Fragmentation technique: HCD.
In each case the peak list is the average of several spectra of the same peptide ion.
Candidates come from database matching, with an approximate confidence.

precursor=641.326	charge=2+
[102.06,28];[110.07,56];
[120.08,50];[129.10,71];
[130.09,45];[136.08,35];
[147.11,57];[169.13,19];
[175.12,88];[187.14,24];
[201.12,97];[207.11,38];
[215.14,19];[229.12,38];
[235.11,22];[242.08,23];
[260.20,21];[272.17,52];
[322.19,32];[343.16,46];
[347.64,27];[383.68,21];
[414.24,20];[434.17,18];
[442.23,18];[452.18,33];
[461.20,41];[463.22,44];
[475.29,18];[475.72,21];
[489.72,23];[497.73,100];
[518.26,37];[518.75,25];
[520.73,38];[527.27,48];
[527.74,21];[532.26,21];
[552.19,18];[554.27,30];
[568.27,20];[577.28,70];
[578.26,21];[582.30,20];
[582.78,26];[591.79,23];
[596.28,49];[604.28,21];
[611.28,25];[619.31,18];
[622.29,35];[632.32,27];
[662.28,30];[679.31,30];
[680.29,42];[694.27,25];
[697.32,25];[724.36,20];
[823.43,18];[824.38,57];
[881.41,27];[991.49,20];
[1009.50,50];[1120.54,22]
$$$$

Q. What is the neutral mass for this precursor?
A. It comes to 1280.637 Da, via (m/z − 1.00728) × 2.

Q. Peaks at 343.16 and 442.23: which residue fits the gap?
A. Gap: 99.07 | Match: valine (V) | Residue mass: 99.07

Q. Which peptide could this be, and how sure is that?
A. VEGGVVDLNTLK, carrying a potassium ion in place of a proton (+37.956 Da) at an undetermined site [99%]

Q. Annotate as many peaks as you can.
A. 147.11 y1, 260.20 y2, 475.29 y4, 527.27 y10++, 591.79 y11++, 229.12 b2, 343.16 b4, 442.23 b5, 129.10 y1-H2O, 130.09 y1-NH3, 518.26 y10-H2O++, 582.78 y11-H2O++, 201.12 a2, 414.24 a5, 632.32 parent-H2O++, 102.06 imm(E)

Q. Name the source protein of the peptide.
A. Large ribosomal subunit protein uL15 (rplO, P02413), residues 85 to 96.

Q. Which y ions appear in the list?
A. y1, y2, y4, y10 and y11.